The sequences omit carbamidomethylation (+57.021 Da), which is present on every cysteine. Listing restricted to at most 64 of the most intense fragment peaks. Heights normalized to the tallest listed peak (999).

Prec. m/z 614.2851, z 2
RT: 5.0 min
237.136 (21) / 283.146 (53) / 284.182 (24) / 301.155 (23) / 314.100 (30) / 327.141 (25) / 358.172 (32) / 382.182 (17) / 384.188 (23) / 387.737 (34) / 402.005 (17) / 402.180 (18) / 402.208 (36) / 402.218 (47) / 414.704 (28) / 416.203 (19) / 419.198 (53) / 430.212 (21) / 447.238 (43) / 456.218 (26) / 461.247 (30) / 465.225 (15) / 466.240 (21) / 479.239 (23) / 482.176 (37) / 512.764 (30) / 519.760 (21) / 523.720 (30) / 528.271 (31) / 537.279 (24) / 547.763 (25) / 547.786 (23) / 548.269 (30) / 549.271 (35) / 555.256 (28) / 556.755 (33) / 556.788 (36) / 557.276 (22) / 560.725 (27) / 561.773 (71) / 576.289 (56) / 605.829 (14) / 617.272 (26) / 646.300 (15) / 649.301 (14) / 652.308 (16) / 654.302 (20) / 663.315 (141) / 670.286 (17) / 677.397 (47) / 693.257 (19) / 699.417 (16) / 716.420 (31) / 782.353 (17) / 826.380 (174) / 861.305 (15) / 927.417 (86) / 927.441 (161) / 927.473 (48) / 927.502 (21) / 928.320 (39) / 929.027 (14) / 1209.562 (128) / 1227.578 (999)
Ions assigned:
- 447.24: y4
- 576.29: y5 +E
- 663.32: y6 +S
- 826.38: y7 +Y
- 927.42: y8 +T
- 528.27: y9++ +K
- 301.16: b3 +DGK
- 402.21: b4 +T
- 652.31: b6 +YS
- 430.21: y4-NH3
- 519.76: y9-NH3++
- 548.27: y10-NH3++
- 283.15: b3-H2O
- 384.19: b4-H2O
- 1227.58: parent
Potential peptides:
1. DGKTYSESNAR	fairly confident
PTMs: none | Calculated monoisotopic mass: 1226.5527 Da | Precursor error: +2.4 ppm | Intensity explained: 53% | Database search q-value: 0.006

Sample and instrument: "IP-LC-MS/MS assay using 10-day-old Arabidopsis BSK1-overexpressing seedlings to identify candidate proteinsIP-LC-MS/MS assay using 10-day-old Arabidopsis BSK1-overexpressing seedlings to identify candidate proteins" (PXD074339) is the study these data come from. Sample source (organism): Arabidopsis thaliana. Sample details: material: seedlings; time: 10 days; extract: anti-GFP immunoprecipitation. The protein sample was treated with trypsin for digestion. Mass spectrometer timsTOF Pro, fragmentation CID.